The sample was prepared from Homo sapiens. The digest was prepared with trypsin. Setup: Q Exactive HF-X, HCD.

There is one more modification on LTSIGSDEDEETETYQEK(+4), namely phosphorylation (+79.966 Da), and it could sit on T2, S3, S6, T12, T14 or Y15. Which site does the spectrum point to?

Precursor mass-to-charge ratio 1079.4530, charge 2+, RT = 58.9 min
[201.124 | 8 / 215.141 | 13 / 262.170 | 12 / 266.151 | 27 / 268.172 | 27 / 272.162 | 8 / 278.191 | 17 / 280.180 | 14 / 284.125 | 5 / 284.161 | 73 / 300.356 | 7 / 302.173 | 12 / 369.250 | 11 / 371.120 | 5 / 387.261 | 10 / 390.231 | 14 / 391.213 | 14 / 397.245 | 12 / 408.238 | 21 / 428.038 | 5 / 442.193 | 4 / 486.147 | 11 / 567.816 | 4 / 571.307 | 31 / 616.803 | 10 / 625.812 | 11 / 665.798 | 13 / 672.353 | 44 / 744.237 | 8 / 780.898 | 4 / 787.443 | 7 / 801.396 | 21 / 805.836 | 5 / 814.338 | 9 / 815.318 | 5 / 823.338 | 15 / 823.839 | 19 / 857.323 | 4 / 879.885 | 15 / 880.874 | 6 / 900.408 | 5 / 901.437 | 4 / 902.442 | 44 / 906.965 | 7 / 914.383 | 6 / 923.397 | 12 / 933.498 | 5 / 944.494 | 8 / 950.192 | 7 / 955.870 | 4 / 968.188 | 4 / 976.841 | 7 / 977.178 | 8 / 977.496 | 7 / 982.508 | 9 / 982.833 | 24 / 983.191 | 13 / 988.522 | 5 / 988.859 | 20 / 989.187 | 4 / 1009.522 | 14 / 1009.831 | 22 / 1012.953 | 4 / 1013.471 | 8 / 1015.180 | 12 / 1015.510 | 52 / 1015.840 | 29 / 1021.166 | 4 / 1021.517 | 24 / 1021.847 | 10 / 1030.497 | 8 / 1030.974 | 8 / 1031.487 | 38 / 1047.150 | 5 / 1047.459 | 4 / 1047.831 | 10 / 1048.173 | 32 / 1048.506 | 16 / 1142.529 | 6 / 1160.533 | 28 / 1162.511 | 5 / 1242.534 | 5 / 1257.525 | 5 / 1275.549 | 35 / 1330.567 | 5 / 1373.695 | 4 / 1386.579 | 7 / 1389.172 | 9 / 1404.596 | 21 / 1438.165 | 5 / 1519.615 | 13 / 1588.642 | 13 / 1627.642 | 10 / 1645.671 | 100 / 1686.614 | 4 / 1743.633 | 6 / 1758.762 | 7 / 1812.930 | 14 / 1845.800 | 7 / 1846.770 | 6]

Checked against b(3) at 302.173, y(13) at 1686.614 and y(14) at 1743.633: S6 fits, no fit for S3. Supporting ion data: b(2) at 215.141, b(3) at 302.173 and y(14) at 1743.633. Fit: S6, not T2. Ion evidence (y(7) at 902.442, y(8) at 1031.487 and y(10) at 1275.549) fits S6, not T12. LTSIGS(ph)DEDEETETYQEK(+4), modified at S6.

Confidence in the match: 99%
Labelled peaks: 201.124 is internal SI | 215.141 is b(2) | 262.170 is y(2)-H2O | 280.180 is y(2) | 284.161 is b(3)-H2O | 302.173 is b(3) | 390.231 is y(3)-H2O | 391.213 is y(3)-NH3 | 397.245 is b(4)-H2O | 408.238 is y(3) | 571.307 is y(4) | 672.353 is y(5) | 801.396 is y(6) | 823.338 is y(14)-H3PO4++ | 823.839 is y(14)-H3PO4++ isotope | 879.885 is y(15)-H3PO4++ | 900.408 is b(9)-H3PO4 | 902.442 is y(7) | 923.397 is y(16)-H3PO4++ | 1013.471 is y(8)-H2O | 1031.487 is y(8) | 1142.529 is y(9)-H2O | 1160.533 is y(9) | 1257.525 is y(10)-H2O | 1275.549 is y(10) | 1386.579 is y(11)-H2O | 1404.596 is y(11) | 1519.615 is y(12) | 1588.642 is y(13)-H3PO4 | 1645.671 is y(14)-H3PO4 | 1686.614 is y(13) | 1743.633 is y(14) | 1758.762 is y(15)-H3PO4 | 1845.800 is y(16)-H3PO4